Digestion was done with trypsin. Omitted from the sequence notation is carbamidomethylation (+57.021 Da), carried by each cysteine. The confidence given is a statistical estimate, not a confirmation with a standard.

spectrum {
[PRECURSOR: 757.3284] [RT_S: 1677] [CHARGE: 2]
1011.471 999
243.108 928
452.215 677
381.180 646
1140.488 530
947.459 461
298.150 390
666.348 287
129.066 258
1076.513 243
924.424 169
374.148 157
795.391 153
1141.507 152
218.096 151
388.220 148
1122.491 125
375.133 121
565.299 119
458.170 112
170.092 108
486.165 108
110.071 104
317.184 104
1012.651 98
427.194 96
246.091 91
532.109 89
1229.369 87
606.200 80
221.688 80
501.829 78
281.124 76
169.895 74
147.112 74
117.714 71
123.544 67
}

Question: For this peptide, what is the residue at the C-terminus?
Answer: That is lysine (K).

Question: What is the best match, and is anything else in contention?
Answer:
1) GANMESEETIASM[Oxidation]K - high

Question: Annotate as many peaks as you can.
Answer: 129.07 is b2, 147.11 is y1, 218.10 is internal NM-CO, 243.11 is b3, 246.09 is internal NM, 374.15 is b4, 375.13 is internal NME, 381.18 is y3, 388.22 is y4-CH4SO, 452.22 is y4, 486.17 is b5-NH3, 565.30 is y5, 666.35 is y6, 795.39 is y7, 924.42 is y8, 947.46 is y9-CH4SO, 1011.47 is y9, 1076.51 is y10-CH4SO, 1122.49 is y10-H2O

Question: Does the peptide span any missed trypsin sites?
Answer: Missed cleavages: none.

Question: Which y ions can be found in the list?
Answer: y1, y3, y4, y5, y6, y7, y8 and y9.